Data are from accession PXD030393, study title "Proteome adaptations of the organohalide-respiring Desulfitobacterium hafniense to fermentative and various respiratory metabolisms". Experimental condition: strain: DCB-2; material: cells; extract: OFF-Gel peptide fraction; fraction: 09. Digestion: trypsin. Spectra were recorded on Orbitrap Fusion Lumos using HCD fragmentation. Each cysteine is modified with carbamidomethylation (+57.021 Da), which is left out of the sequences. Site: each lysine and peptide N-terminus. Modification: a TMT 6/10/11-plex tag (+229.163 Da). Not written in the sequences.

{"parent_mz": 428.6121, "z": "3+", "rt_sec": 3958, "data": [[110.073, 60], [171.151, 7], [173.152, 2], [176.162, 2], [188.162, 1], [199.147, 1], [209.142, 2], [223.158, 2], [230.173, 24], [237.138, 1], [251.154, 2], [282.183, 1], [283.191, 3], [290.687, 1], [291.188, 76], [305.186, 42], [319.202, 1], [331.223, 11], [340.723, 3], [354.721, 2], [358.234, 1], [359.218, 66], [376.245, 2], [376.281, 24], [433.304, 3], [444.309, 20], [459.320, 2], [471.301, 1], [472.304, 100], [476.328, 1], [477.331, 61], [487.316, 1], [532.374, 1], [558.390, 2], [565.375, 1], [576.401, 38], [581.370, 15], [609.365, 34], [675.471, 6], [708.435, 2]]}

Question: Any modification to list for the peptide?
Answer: No modification to report.

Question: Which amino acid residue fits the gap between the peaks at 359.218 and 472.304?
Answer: That is a gap of 113.086, so it matches leucine or isoleucine (L/I) (residue mass 113.084).

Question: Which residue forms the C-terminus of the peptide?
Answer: Lysine (K).

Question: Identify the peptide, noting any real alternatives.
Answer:
- ELHVVTK - confident

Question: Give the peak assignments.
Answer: [(376.28, "y1"), (477.33, "y2"), (576.40, "y3"), (675.47, "y4"), (359.22, "b1"), (472.30, "b2"), (609.37, "b3"), (305.19, "b3++"), (708.44, "b4"), (354.72, "b4++"), (459.32, "y2-H2O"), (558.39, "y3-H2O"), (331.22, "a1"), (444.31, "a2"), (581.37, "a3"), (171.15, "int. VV-CO"), (199.15, "int. VV"), (209.14, "int. HV-CO"), (223.16, "int. LH-CO"), (237.14, "int. HV"), (251.15, "int. LH"), (110.07, "immonium H"), (230.17, "intact tag")]

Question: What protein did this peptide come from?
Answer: Serine acetyltransferase (Dhaf_0397, B8G1U1), residues 178 to 184.

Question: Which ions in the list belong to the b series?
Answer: b1, b2, b3 and b4.